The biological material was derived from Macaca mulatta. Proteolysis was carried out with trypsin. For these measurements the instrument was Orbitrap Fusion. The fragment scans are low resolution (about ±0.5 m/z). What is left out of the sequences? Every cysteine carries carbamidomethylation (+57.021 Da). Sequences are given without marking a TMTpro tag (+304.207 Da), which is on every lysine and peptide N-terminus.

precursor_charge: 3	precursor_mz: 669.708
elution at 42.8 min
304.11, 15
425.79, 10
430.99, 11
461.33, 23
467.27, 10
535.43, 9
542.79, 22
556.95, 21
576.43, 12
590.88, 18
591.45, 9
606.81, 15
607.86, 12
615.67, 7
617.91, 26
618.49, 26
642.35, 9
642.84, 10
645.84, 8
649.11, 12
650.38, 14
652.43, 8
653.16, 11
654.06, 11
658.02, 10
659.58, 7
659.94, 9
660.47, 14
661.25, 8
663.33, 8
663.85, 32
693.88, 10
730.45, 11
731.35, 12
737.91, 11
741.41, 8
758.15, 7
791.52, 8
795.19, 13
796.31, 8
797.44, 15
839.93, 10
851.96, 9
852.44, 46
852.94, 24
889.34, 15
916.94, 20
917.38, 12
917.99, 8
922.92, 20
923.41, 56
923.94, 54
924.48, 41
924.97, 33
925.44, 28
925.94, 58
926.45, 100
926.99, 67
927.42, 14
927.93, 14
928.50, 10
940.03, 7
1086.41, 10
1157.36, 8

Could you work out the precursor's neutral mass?
2006.102 Da; that is (m/z − 1.00728) times 3.

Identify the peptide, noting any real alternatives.
KIAYQSSSTEER, probability 99%

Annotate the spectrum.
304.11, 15 y2+
425.79, 10 b2++
430.99, 11 n/a
461.33, 23 b3++
467.27, 10 n/a
535.43, 9 n/a
542.79, 22 b4++
556.95, 21 n/a
576.43, 12 n/a
590.88, 18 n/a
591.45, 9 n/a
606.81, 15 b5++
607.86, 12 n/a
615.67, 7 n/a
617.91, 26 n/a
618.49, 26 n/a
642.35, 9 n/a
642.84, 10 n/a
645.84, 8 n/a
649.11, 12 n/a
650.38, 14 b6++
652.43, 8 n/a
653.16, 11 n/a
654.06, 11 n/a
658.02, 10 n/a
659.58, 7 n/a
659.94, 9 n/a
660.47, 14 n/a
661.25, 8 n/a
663.33, 8 n/a
663.85, 32 precursor-H2O+++
693.88, 10 b7++
730.45, 11 n/a
731.35, 12 n/a
737.91, 11 n/a
741.41, 8 n/a
758.15, 7 n/a
791.52, 8 n/a
795.19, 13 y7+
796.31, 8 y7+ isotope
797.44, 15 n/a
839.93, 10 n/a
851.96, 9 n/a
852.44, 46 b10++
852.94, 24 n/a
889.34, 15 n/a
916.94, 20 b11++
917.38, 12 n/a
917.99, 8 n/a
922.92, 20 n/a
923.41, 56 y8+
923.94, 54 n/a
924.48, 41 n/a
924.97, 33 n/a
925.44, 28 n/a
925.94, 58 n/a
926.45, 100 n/a
926.99, 67 n/a
927.42, 14 n/a
927.93, 14 n/a
928.50, 10 n/a
940.03, 7 n/a
1086.41, 10 y9+
1157.36, 8 y10+

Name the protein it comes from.
Semenogelin-2 (SEMG2, Q95196), residues 589 to 600 (shared; other genes: 1).

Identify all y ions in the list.
y2, y7, y8, y9 and y10.

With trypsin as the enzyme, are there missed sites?
1 altogether: after K1.

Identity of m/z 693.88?
Peak at m/z 693.88, assigned b7++: the first 7 residues (KIAYQSS), charge 2+.